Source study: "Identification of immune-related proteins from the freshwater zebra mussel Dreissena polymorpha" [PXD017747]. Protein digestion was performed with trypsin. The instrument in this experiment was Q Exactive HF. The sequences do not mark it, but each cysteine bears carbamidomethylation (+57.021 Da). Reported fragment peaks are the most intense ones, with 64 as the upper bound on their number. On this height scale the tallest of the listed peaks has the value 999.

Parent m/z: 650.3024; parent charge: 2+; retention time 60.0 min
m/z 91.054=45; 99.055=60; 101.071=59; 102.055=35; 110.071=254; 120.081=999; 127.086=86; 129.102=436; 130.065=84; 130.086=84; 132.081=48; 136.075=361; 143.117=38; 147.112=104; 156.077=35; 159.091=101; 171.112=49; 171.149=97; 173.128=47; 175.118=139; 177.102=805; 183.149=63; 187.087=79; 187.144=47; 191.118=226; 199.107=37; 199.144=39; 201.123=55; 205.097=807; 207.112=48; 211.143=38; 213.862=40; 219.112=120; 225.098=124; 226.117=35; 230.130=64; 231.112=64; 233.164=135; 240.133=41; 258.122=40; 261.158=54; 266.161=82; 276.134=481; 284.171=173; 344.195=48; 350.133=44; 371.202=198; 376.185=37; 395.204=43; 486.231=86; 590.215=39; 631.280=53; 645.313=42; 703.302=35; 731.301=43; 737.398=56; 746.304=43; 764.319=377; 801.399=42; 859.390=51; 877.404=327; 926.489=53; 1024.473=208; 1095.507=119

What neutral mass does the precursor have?
First m/z − 1.00728, then × 2: 1298.590 Da.

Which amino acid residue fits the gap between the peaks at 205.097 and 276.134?
The peaks are 71.037 apart, matching alanine (A) with residue mass 71.037.

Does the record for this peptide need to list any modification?
Modifications to report: none.

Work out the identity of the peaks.
147.112 [y1 +K], 284.171 [y2 +H], 371.202 [y3 +S], 486.231 [y4 +D], 764.319 [y6 +DY], 877.404 [y7 +L], 1024.473 [y8 +F], 1095.507 [y9 +A], 205.097 [b2 +GF], 276.134 [b3 +A], 129.102 [y1-H2O], 130.086 [y1-NH3], 266.161 [y2-H2O], 631.280 [y5-H2O], 746.304 [y6-H2O], 859.390 [y7-H2O], 187.087 [b2-H2O], 258.122 [b3-H2O], 177.102 [a2], 191.118 [FA-CO internal], 219.112 [FA internal], 225.098 [SH internal], 233.164 [FL-CO internal], 261.158 [FL internal], 376.185 [FLD internal], 110.071 [immonium H], 120.081 [immonium F], 136.075 [immonium Y]

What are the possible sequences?
GFAFLDYDSHK - confident, 99%

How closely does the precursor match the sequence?
Using the theoretical m/z of 650.3039, one obtains an error of -2.2 ppm.

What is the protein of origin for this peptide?
RRM domain-containing protein (DPMN_042834, A0A9D4HZ43), residues 285 to 295.

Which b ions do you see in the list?
b2 and b3.

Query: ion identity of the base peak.
The peak at m/z 120.081 belongs to immonium F, i.e. the immonium ion of phenylalanine.